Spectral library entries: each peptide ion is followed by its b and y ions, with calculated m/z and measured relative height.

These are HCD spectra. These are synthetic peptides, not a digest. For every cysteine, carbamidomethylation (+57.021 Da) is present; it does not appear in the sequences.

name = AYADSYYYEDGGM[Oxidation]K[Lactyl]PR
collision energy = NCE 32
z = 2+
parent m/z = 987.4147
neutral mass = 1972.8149
m/z (Th),int (%),annotation
175.119,40,y1
235.108,100,b2
272.172,47,y2
306.145,19,b3
421.172,19,b4
472.288,16,y3
508.204,21,b5
619.323,2,y4
652.285,4,y10^2
671.267,12,b6
676.345,7,y5
733.366,55,y6
834.330,4,b7
848.393,36,y7
977.436,51,y8
1140.499,73,y9
1241.463,3,b10
1303.562,24,y10
1466.626,13,y11
1553.658,9,y12
1739.722,9,y14

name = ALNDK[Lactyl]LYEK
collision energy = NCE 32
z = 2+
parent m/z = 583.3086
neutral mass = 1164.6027
m/z (Th),int (%),annotation
147.113,100,y1
185.128,28,b2
276.155,11,y2
299.171,2,b3
414.198,4,b4
439.219,21,y3
491.248,2,y7^2
547.790,2,y8^2
552.303,16,y4
614.314,3,b5
727.398,2,b6
752.419,11,y5
867.446,15,y6
890.462,2,b7
981.489,48,y7
1094.573,1,y8

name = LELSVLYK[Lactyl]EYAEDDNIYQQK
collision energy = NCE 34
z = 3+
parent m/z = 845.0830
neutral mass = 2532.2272
m/z (Th),int (%),annotation
147.113,40,y1
243.134,92,b2
275.171,27,y2
356.218,17,b3
403.230,31,y3
443.250,23,b4
542.318,21,b5
566.293,100,y4
679.377,12,y5
793.420,21,y6
908.447,20,y7
1023.474,53,y8
1152.517,32,y9
1223.554,34,y10
1386.617,21,y11
1515.660,16,y12

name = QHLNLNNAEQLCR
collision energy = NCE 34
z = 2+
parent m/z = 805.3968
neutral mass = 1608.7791
m/z (Th),int (%),annotation
175.119,29,y1
266.125,29,b2
379.209,21,b3
448.234,14,y3
576.292,15,y4
776.372,24,y6
890.415,19,y7
1004.458,63,y8
1117.542,39,y9
1162.560,13,b10
1231.585,94,y10
1344.669,100,y11

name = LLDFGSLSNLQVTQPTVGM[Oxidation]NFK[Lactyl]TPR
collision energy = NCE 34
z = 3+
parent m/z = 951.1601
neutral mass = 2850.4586
m/z (Th),int (%),annotation
175.119,25,y1
227.175,25,b2
272.172,60,y2
342.202,38,b3
373.219,43,y3
489.271,5,b4
546.292,4,b5
569.290,4,y9^2
573.336,25,y4
633.324,19,b6
668.340,40,y11^2
720.404,20,y5
746.408,15,b7
833.440,8,b8
834.447,31,y6
947.483,26,b9
981.482,12,y7
1038.504,77,y8
1060.567,22,b10
1137.572,25,y9
1153.594,4,y20^2
1188.626,12,b11
1238.620,12,y10
1255.639,6,y22^2
1287.694,5,b12
1335.673,100,y11
1463.731,7,y12
1564.779,10,y13

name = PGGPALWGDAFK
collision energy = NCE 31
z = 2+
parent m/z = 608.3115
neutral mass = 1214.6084
m/z (Th),int (%),annotation
147.113,90,y1
155.081,84,b2
212.103,78,b3
294.181,28,y2
309.156,12,b4
362.177,4,y6^2
365.218,32,y3
380.193,37,b5
480.245,13,y4
493.277,35,b6
502.764,26,y9^2
531.274,15,y10^2
537.267,69,y5
679.356,4,b7
723.346,100,y6
736.378,3,b8
836.430,36,y7
851.405,19,b9
907.467,16,y8
922.442,4,b10
1004.520,48,y9
1061.542,32,y10
1118.563,74,y11

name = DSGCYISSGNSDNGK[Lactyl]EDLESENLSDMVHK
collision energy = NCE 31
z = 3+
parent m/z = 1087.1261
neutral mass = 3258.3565
m/z (Th),int (%),annotation
147.113,20,y1
203.066,27,b2
260.088,15,b3
284.172,44,y2
315.157,1,y5^2
383.240,10,y3
514.281,42,y4
580.274,8,y10^2
629.308,23,y5
644.796,4,y11^2
696.266,1,b6
701.338,15,y12^2
716.340,48,y6
807.820,2,b15^2
823.372,8,y14^2
829.424,14,y7
872.342,2,b16^2
923.430,6,y15^2
927.351,1,b9
943.467,24,y8
951.941,17,y16^2
1008.963,4,y17^2
1041.394,2,b10
1066.476,25,y18^2
1072.509,17,y9
1109.992,4,y19^2
1159.541,59,y10
1167.014,11,y20^2
1195.524,17,y21^2
1239.040,33,y22^2
1282.556,100,y23^2
1288.584,31,y11
1339.098,47,y24^2
1401.668,16,y12
1414.518,2,b14
1420.630,28,y25^2
1516.695,30,y13
1529.156,6,y27^2
1645.737,6,y14